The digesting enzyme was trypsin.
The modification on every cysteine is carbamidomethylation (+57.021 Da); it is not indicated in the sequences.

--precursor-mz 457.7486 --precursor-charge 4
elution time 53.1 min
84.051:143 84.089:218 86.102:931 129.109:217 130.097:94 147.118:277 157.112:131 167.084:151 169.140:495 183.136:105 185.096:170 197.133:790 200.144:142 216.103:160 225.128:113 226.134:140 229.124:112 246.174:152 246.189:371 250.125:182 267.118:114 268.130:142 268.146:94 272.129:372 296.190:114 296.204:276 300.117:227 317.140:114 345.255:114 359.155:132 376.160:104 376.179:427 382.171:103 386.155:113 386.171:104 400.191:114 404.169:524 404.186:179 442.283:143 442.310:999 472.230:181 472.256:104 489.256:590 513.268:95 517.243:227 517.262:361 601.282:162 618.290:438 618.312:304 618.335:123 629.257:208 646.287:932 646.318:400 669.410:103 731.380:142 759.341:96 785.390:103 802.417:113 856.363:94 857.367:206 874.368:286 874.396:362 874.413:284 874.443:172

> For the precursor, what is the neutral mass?
The m/z less the proton mass (1.00728), all multiplied by 4, is 1826.965 Da.

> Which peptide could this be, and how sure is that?
RCSLELDPSTNIPVVK
Posterior probability: 99%
Other contenders: none

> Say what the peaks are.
{"a1": 129.109, "y1": 147.118, "y2": 246.174, "b4-H2O 2+": 250.125, "b2-NH3": 300.117, "b2": 317.140, "y3": 345.255, "a3": 376.179, "b3-H2O": 386.155, "b3": 404.169, "y4": 442.310, "a4": 489.256, "int PSTNI": 513.268, "b4": 517.262, "a5": 618.312, "b5-NH3": 629.257, "b5": 646.287, "y6": 669.410, "b7-NH3": 857.367, "b7": 874.413}

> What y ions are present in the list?
y1, y2, y3, y4 and y6.

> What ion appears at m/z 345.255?
The peak at m/z 345.255 comes from y3, that is, the last 3 residues (VVK), charge 1+.